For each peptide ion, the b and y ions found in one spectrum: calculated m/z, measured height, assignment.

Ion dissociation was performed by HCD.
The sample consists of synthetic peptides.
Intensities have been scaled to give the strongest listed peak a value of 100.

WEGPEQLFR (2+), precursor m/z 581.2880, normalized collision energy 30
175.119 ... 7 <y1>
316.129 ... 17 <b2>
322.187 ... 9 <y2>
373.151 ... 3 <b3>
395.216 ... 5 <y6++>
423.727 ... 6 <y7++>
435.271 ... 9 <y3>
563.330 ... 9 <y4>
692.373 ... 4 <y5>
789.425 ... 21 <y6>
846.447 ... 100 <y7>
975.489 ... 27 <y8>

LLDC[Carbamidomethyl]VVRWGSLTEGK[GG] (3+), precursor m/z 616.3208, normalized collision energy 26
227.175 ... 19 <b2>
261.156 ... 8 <y1>
318.177 ... 15 <y2>
342.202 ... 6 <b3>
428.739 ... 3 <b7++>
447.220 ... 4 <y3>
502.233 ... 1 <b4>
521.779 ... 2 <b8++>
548.267 ... 9 <y4>
550.289 ... 2 <b9++>
574.296 ... 6 <y9++>
593.805 ... 2 <b10++>
601.301 ... 2 <b5>
623.831 ... 9 <y10++>
661.352 ... 3 <y5>
673.365 ... 7 <y11++>
700.370 ... 2 <b6>
700.871 ... 2 <b12++>
748.384 ... 4 <y6>
753.380 ... 14 <y12++>
765.393 ... 1 <b13++>
793.903 ... 1 <b14++>
805.405 ... 4 <y7>
810.894 ... 100 <y13++>
856.471 ... 2 <b7>
867.436 ... 27 <y14++>
991.484 ... 4 <y8>
1147.585 ... 2 <y9>
1186.604 ... 3 <b10>
1299.688 ... 1 <b11>

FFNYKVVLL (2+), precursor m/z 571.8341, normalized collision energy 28
132.102 ... 55 <y1>
245.186 ... 70 <y2>
295.144 ... 50 <b2>
344.254 ... 2 <y3>
400.211 ... 6 <b6++>
409.187 ... 26 <b3>
443.323 ... 1 <y4>
449.745 ... 8 <b7++>
498.300 ... 2 <y8++>
506.287 ... 9 <b8++>
571.418 ... 18 <y5>
572.250 ... 12 <b4>
700.345 ... 12 <b5>
734.481 ... 19 <y6>
799.414 ... 57 <b6>
848.524 ... 73 <y7>
898.482 ... 100 <b7>
995.592 ... 15 <y8>
1011.566 ... 41 <b8>

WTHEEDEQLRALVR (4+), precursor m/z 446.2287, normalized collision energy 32
175.119 ... 16 <y1>
274.187 ... 4 <y2>
307.708 ... 3 <y5++>
364.250 ... 10 <y6++>
387.271 ... 3 <y3>
428.280 ... 23 <y7++>
458.309 ... 11 <y4>
492.801 ... 45 <y8++>
498.927 ... 45 <y12+++>
532.609 ... 42 <y13+++>
550.315 ... 43 <y9++>
614.836 ... 40 <y10++>
679.357 ... 100 <y11++>
747.887 ... 4 <y12++>

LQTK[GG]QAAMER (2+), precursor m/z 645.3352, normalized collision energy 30
175.119 ... 11 <y1>
242.150 ... 38 <b2>
304.162 ... 7 <y2>
343.198 ... 5 <b3>
435.202 ... 15 <y3>
474.240 ... 7 <y7++>
506.239 ... 19 <y4>
524.764 ... 35 <y8++>
577.276 ... 30 <y5>
585.336 ... 4 <b4>
705.335 ... 52 <y6>
713.394 ... 2 <b5>
784.431 ... 3 <b6>
855.468 ... 2 <b7>
947.473 ... 25 <y7>
1048.520 ... 100 <y8>
1176.579 ... 3 <y9>

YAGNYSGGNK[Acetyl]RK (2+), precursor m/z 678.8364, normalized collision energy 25
147.113 ... 10 <y1>
235.108 ... 27 <b2>
406.172 ... 28 <b4>
533.275 ... 27 <y9++>
561.786 ... 100 <y10++>
569.235 ... 10 <b5>
597.305 ... 36 <y11++>
605.784 ... 9 <b11++>
644.384 ... 7 <y5>
701.405 ... 39 <y6>
788.437 ... 88 <y7>
951.501 ... 30 <y8>
1054.459 ... 5 <b10>
1122.565 ... 21 <y10>

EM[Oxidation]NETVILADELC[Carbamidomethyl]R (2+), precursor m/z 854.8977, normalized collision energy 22
175.119 ... 6 <y1>
277.085 ... 11 <b2>
335.150 ... 10 <y2>
391.128 ... 3 <b3>
448.234 ... 6 <y3>
520.171 ... 13 <b4>
577.276 ... 10 <y4>
621.218 ... 7 <b5>
692.303 ... 40 <y5>
716.859 ... 2 <y12++>
720.287 ... 20 <b6>
763.340 ... 72 <y6>
790.376 ... 2 <y13++>
833.371 ... 23 <b7>
876.424 ... 100 <y7>
946.455 ... 17 <b8>
989.508 ... 98 <y8>
1017.492 ... 10 <b9>
1088.577 ... 28 <y9>
1132.519 ... 2 <b10>
1189.625 ... 31 <y10>
1318.667 ... 4 <y11>
1374.646 ... 2 <b12>
1432.710 ... 11 <y12>

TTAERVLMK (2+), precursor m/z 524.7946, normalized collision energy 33
147.113 ... 89 <y1>
203.103 ... 26 <b2>
278.153 ... 31 <y2>
391.237 ... 7 <y3>
423.747 ... 10 <y7++>
474.271 ... 25 <y8++>
559.283 ... 9 <b5>
646.407 ... 12 <y5>
658.352 ... 20 <b6>
771.436 ... 66 <b7>
775.449 ... 14 <y6>
846.487 ... 100 <y7>
902.476 ... 47 <b8>
947.534 ... 16 <y8>

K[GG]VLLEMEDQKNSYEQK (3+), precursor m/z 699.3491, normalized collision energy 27
147.113 ... 6 <y1>
275.171 ... 8 <y2>
342.214 ... 17 <b2>
404.214 ... 3 <y3>
448.727 ... 3 <y7++>
455.298 ... 14 <b3>
512.757 ... 9 <y8++>
567.277 ... 3 <y4>
568.382 ... 6 <b4>
570.270 ... 5 <y9++>
634.791 ... 3 <y10++>
654.309 ... 5 <y5>
697.424 ... 7 <b5>
700.312 ... 14 <y11++>
721.869 ... 1 <b11++>
764.833 ... 16 <y12++>
768.352 ... 13 <y6>
821.375 ... 32 <y13++>
828.465 ... 3 <b6>
846.917 ... 2 <b13++>
877.917 ... 100 <y14++>
896.447 ... 5 <y7>
911.438 ... 6 <b14++>
927.451 ... 14 <y15++>
957.507 ... 4 <b7>
975.467 ... 3 <b15++>
1024.506 ... 3 <y8>
1072.534 ... 6 <b8>
1139.533 ... 4 <y9>
1200.593 ... 2 <b9>
1268.575 ... 2 <y10>
1399.616 ... 2 <y11>
1528.658 ... 1 <y12>

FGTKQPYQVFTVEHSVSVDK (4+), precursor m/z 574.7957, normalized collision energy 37
147.113 ... 71 <y1>
205.097 ... 43 <b2>
262.140 ... 66 <y2>
306.145 ... 13 <b3>
330.179 ... 47 <b6++>
361.208 ... 14 <y3>
386.203 ... 20 <y7++>
411.711 ... 5 <b7++>
434.240 ... 9 <b4>
448.240 ... 54 <y4>
450.725 ... 13 <y8++>
475.740 ... 11 <b8++>
492.256 ... 12 <y13+++>
500.259 ... 26 <y9++>
525.274 ... 5 <b9++>
550.783 ... 40 <y10++>
562.298 ... 100 <b5>
624.317 ... 53 <y11++>
634.341 ... 64 <y6>
659.351 ... 20 <b6>
664.346 ... 7 <y17+++>
673.851 ... 13 <y12++>
771.400 ... 66 <y7>
822.414 ... 31 <b7>
867.938 ... 6 <y15++>
900.442 ... 60 <y8>
950.473 ... 17 <b8>
968.484 ... 11 <b17++>
999.511 ... 32 <y9>
1049.542 ... 6 <b9>
1100.558 ... 38 <y10>
1247.627 ... 31 <y11>
1346.695 ... 7 <y12>

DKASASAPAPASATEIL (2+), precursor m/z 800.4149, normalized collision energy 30
132.102 ... 12 <y1>
244.129 ... 10 <b2>
245.186 ... 53 <y2>
315.166 ... 11 <b3>
374.229 ... 4 <y3>
400.201 ... 5 <b9++>
402.198 ... 11 <b4>
448.727 ... 10 <b10++>
473.235 ... 24 <b5>
475.276 ... 2 <y4>
484.246 ... 18 <b11++>
527.762 ... 21 <b12++>
560.267 ... 27 <b6>
563.280 ... 15 <b13++>
613.804 ... 21 <b14++>
631.305 ... 73 <b7>
633.345 ... 1 <y6>
678.326 ... 14 <b15++>
728.357 ... 9 <b8>
734.868 ... 4 <b16++>
799.394 ... 100 <b9>
801.435 ... 28 <y8>
872.472 ... 2 <y9>
896.447 ... 3 <b10>
967.484 ... 37 <b11>
969.525 ... 23 <y10>
1040.562 ... 5 <y11>
1054.516 ... 16 <b12>
1125.553 ... 22 <b13>
1226.601 ... 12 <b14>
1355.644 ... 62 <b15>

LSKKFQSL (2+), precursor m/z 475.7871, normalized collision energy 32
132.102 ... 29 <y1>
201.123 ... 29 <b2>
219.134 ... 53 <y2>
329.218 ... 4 <b3>
347.193 ... 5 <y3>
366.724 ... 3 <b6++>
375.729 ... 18 <y6++>
410.240 ... 20 <b7++>
419.245 ... 100 <y7++>
457.313 ... 6 <b4>
494.261 ... 6 <y4>
604.382 ... 13 <b5>
622.356 ... 41 <y5>
732.440 ... 23 <b6>
750.451 ... 53 <y6>
819.472 ... 21 <b7>
837.483 ... 91 <y7>

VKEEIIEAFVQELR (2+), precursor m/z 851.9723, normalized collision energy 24
175.119 ... 9 <y1>
228.171 ... 36 <b2>
288.203 ... 18 <y2>
357.213 ... 18 <b3>
417.246 ... 9 <y3>
486.256 ... 18 <b4>
545.304 ... 27 <y4>
599.340 ... 55 <b5>
644.373 ... 18 <y5>
712.424 ... 45 <b6>
791.441 ... 45 <y6>
802.438 ... 36 <y13++>
841.467 ... 36 <b7>
862.478 ... 64 <y7>
912.504 ... 27 <b8>
991.521 ... 91 <y8>
1059.572 ... 18 <b9>
1104.605 ... 100 <y9>
1158.641 ... 9 <b10>
1217.689 ... 27 <y10>
1346.731 ... 27 <y11>
1475.774 ... 55 <y12>